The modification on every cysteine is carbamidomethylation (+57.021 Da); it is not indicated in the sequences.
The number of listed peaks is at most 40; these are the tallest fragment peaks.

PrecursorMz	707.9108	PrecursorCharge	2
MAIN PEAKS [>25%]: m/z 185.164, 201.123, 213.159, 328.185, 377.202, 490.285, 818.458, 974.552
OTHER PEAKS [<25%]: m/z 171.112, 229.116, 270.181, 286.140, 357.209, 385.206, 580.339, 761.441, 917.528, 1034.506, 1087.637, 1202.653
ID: VLDIGVGTGLLTEK, probability 99%
Modifications: none; Chemical formula: C63H111N15O21; Theoretical neutral mass: 1413.8079 Da; Bond coverage: 8 of 13; Neutral mass: 1413.807 Da; Residues the ladder does not order: V1-L2, T8-L10, T12-K14
Identified fragments: int. IG (171.112), a2+ (185.164), int. LD-CO (201.123), b2+ (213.159), int. LD (229.116), int. IGV (270.181), int. DIG (286.140), b3+ (328.185), y3+ (377.202), int. DIGV (385.206), y4+ (490.285), y7+ (761.441), y8+ (818.458), y9+ (917.528), y10+ (974.552), y11+ (1087.637), y12+ (1202.653)

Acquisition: Cleavage enzyme: trypsin. The mass spectrometer used for acquisition was Q Exactive HF.